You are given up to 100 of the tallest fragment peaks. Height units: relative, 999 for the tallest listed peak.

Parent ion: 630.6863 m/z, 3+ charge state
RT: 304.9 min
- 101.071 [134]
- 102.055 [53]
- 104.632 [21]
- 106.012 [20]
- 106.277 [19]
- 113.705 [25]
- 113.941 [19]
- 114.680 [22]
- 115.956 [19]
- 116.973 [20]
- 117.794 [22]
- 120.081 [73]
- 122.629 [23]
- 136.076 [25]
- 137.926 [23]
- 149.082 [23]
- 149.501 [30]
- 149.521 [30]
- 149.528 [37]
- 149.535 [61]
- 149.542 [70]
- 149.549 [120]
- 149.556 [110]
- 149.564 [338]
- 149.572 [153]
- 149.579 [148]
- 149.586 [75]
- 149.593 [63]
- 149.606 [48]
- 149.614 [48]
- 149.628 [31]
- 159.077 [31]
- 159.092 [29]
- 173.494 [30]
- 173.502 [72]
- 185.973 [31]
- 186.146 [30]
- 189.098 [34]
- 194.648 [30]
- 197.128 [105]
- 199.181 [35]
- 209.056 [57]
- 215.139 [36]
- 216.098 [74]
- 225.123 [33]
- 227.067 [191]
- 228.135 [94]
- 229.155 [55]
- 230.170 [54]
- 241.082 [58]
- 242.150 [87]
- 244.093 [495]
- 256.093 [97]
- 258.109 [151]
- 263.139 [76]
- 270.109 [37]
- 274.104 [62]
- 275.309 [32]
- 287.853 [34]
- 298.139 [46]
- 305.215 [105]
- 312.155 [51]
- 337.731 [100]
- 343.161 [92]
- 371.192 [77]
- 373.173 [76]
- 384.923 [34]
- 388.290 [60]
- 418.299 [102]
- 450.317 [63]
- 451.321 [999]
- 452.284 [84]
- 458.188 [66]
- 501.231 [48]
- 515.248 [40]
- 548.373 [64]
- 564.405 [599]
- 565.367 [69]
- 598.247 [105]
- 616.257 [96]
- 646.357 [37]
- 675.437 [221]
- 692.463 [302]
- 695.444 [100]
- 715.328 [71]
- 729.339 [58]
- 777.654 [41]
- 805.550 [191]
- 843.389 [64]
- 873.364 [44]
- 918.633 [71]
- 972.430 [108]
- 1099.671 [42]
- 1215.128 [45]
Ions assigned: 101.071 = imm. Q, 102.055 = imm. E, 159.077 = int. SA, 216.098 = a2, 227.067 = b2-NH3, 228.135 = int. QV, 242.150 = int. LQ, 244.093 = b2, 256.093 = int. DSA-H2O, 258.109 = int. QE, 274.104 = int. DSA, 305.215 = whole tag, 343.161 = b3, 371.192 = int. QEL, 373.173 = int. VDSA, 451.321 = y1, 458.188 = b4, 564.405 = y2, 598.247 = b6-H2O, 616.257 = b6, 675.437 = y3-NH3, 692.463 = y3, 715.328 = b7, 805.550 = y4, 843.389 = b8, 918.633 = y5, 972.430 = b9
Call: DQVDSAVQELLQLK(tmtpro)
Posterior probability: 0.99
Not ruled out: none close
Modifications: a TMTpro tag on K14
Theoretical neutral mass: 1889.0430 Da
Species: Mus musculus
Neutral mass: 1889.037 Da
Order not shown by the fragments: D1-Q2, S5-A6

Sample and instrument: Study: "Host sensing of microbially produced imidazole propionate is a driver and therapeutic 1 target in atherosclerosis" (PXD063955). In terms of species, the sample is from Mus musculus. The sample was digested using trypsin. Tandem mass spectra were obtained on Orbitrap Fusion by means of HCD fragmentation.